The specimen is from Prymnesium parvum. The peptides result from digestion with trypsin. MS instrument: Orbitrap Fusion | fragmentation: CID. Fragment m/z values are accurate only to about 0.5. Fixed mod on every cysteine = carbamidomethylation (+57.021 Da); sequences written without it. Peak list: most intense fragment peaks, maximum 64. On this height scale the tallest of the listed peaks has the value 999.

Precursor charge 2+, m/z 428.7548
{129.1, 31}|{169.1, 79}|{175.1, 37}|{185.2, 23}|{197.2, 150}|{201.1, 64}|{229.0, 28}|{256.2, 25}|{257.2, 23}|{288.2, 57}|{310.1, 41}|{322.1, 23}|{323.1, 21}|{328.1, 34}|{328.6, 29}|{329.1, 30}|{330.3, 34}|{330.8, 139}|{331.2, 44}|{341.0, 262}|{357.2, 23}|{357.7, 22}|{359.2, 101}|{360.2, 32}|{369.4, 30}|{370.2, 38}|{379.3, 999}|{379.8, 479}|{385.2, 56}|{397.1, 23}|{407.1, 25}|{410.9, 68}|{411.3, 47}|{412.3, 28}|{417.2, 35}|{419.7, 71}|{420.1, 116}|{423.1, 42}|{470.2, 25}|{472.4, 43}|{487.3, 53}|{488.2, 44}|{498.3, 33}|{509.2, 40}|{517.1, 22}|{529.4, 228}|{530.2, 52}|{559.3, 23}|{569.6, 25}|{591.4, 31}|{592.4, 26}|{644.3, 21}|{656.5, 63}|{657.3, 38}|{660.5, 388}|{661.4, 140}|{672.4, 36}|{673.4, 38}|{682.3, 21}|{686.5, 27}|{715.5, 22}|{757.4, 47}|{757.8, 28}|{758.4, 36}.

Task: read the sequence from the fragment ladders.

Precursor record: m/z 428.7548 | charge 2+ | neutral mass 855.495 Da.

y ions: C-terminus first, starting mass water plus a proton (19.018):
y1 175.1: +156.1 = R
y2 288.2: +113.1 = L/I
y3 359.2: +71.0 = A
y4 472.4: +113.2 = L/I
y5 529.4: +57.0 = G
y6 660.5: +131.1 = M
y7 757.4: +96.9 = P
The whole peptide (MH+) lies 99.1 above the last y ion, matching V

b fragments, read from the N-terminus, starting with one proton (1.007):
b2 197.2: +196.2 = a gap that fits P + V (order open)
b3 328.1: +130.9 = M
b4 385.2: +57.1 = G
b5 498.3: +113.1 = L/I
Difference between MH+ less water and the last b ion: 340.2 = a gap (residues unknown)

So the match is VPMGIALR, and its mass works out to 855.500 Da. Telling L from I takes more than these masses.

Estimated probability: 0.99
Peak annotations:
y7++	379.3
y6	660.5
y5	529.4
b2	197.2
y6 M+1	661.4
y6++	330.8
y3	359.2
a2	169.1
y2	288.2
b4	385.2
y5 M+1	530.2
y7	757.4
y4	472.4
y1	175.1
b3	328.1
b5	498.3
y3 M+1	360.2